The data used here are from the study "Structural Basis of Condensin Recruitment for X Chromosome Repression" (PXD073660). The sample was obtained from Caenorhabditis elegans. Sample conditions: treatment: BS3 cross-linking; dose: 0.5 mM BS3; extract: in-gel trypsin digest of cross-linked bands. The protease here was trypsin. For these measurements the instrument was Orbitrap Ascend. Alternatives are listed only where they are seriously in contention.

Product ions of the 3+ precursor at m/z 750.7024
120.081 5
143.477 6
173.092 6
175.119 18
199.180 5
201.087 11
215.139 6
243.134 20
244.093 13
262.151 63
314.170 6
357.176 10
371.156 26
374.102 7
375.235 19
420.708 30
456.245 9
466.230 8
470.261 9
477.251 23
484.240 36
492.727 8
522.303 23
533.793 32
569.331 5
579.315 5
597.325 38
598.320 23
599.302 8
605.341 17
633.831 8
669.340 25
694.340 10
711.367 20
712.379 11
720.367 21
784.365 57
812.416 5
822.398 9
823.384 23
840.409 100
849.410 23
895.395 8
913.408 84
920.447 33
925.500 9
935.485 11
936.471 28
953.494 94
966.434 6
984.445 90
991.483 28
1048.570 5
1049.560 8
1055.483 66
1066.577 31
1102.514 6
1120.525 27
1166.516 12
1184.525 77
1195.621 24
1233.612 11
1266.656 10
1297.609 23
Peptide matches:
#1 PSADILNELIEAAEDM[Oxidation]FISR: 0.99
Modifications: oxidation on M16; Molecular formula: C97H156N24O35S; Theoretical neutral mass: 2249.0886 Da; Error: -1.4 ppm; Share of listed intensity explained: 89%; Backbone bonds with an ion: 16 of 19; Source protein: Condensin complex subunit 1 (dpy-28, Q9U2M1); Residues: 748-767; Measured neutral mass: 2249.085 Da; Order not shown by the fragments: P1-D4
Fragment assignments: 120.081 immonium F; 173.092 internal EA-CO; 175.119 y1; 201.087 internal EA; 215.139 internal EL-CO; 243.134 internal EL; 244.093 internal NE; 262.151 y2; 314.170 internal IEA; 357.176 internal LNE; 371.156 b4; 375.235 y3; 456.245 a5; 466.230 b5-H2O; 470.261 internal ILNE; 484.240 b5; 492.727 y8 2+; 522.303 y4; 569.331 a6; 579.315 b6-H2O; 597.325 b6; 605.341 y5-CH4SO; 669.340 y5; 694.340 b7-NH3; 711.367 b7; 720.367 y6-CH4SO; 784.365 y6; 812.416 a8; 822.398 b8-H2O; 823.384 b8-NH3; 840.409 b8; 849.410 y7-CH4SO; 895.395 y7-H2O; 913.408 y7; 920.447 y8-CH4SO; 925.500 a9; 935.485 b9-H2O; 936.471 b9-NH3; 953.494 b9; 966.434 y8-H2O; 984.445 y8; 991.483 y9-CH4SO; 1048.570 b10-H2O; 1049.560 b10-NH3; 1055.483 y9; 1066.577 b10; 1120.525 y10-CH4SO; 1166.516 y10-H2O; 1184.525 y10; 1195.621 b11; 1233.612 y11-CH4SO; 1266.656 b12; 1297.609 y11